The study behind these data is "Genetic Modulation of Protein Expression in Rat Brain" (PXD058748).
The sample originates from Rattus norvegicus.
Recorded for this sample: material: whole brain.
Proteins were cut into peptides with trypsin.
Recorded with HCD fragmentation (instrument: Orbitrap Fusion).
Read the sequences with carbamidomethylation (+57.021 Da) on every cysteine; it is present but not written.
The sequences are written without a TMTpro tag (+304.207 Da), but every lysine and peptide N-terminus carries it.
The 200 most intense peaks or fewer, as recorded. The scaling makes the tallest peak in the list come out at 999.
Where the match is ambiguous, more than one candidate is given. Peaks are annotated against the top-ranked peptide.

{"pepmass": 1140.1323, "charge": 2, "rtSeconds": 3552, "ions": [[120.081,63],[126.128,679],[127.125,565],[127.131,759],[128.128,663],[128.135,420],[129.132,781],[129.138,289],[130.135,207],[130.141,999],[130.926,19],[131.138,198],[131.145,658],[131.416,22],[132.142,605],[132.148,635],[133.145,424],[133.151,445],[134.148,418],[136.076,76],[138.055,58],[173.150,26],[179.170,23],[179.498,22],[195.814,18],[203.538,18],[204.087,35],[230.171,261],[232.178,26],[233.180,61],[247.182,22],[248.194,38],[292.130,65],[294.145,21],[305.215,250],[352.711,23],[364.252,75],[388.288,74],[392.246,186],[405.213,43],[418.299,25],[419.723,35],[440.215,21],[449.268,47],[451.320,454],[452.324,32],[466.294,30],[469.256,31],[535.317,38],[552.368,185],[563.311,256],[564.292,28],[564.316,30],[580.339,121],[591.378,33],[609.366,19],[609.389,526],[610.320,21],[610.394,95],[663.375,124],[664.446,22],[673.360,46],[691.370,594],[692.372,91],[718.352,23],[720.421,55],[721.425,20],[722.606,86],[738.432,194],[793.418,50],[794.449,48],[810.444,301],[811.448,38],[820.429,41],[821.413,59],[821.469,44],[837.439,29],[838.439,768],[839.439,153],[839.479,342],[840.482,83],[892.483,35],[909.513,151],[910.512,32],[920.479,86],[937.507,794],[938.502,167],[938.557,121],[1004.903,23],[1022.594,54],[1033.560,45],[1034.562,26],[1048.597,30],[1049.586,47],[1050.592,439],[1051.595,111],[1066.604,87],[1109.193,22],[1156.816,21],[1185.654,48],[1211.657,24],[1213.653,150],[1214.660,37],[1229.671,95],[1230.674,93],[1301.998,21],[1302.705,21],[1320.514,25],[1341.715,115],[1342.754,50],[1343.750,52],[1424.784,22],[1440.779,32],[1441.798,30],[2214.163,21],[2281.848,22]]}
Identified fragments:
ion	m/z
y1 +K	451.320
y2 +T	552.368
y3 +G	609.389
y4 +E	738.432
y5 +T	839.479
y6 +V	938.557
y7 +Q	1066.604
y8 +Y	1229.671
y9 +L	1342.754
b1 +S	392.246
b2 +G	449.268
b3 +N	563.311
b4 +Q	691.370
b5 +F	838.439
b6 +V	937.507
b7 +L	1050.592
b8 +Y	1213.653
b9 +Q	1341.715
b10 +V	1440.779
y3-H2O	591.378
y4-H2O	720.421
y5-H2O	821.469
y7-H2O	1048.597
y7-NH3	1049.586
y8-H2O	1211.657
y10-NH3	1424.784
b4-H2O	673.360
b5-H2O	820.429
b5-NH3	821.413
b6-NH3	920.479
b7-NH3	1033.560
a1	364.252
a3	535.317
a4	663.375
a5	810.444
a6	909.513
a7	1022.594
a8	1185.654
internal-YQ	292.130
internal-LYQ	405.213
imm. F	120.081
imm. Y	136.076
tag ion	305.215
tag reporter	126.128
tag reporter	127.125
tag reporter	127.131
tag reporter	128.128
tag reporter	128.135
tag reporter	129.132
tag reporter	129.138
tag reporter	130.135
tag reporter	130.141
tag reporter	131.138
tag reporter	131.145
tag reporter	132.142
tag reporter	132.148
tag reporter	133.145
tag reporter	133.151
tag reporter	134.148
y1 iso1	452.324
b3 iso1	564.316
y3 iso1	610.394
b4 iso1	692.372
y4-H2O iso1	721.425
a5 iso1	811.448
b5 iso1	839.439
y5 iso1	840.482
a6 iso1	910.512
b7-NH3 iso1	1034.562
b7 iso1	1051.595
b8 iso1	1214.660
y8 iso1	1230.674
y9 iso1	1343.750
First choice: SGNQFVLYQVTEGTK
Chance of being right: 99%
Modifications: only the fixed ones
Precursor mass error: +2.0 ppm
Matched intensity: 91%
Cleavages seen: 14 of 14
Precursor neutral mass: 2278.250 Da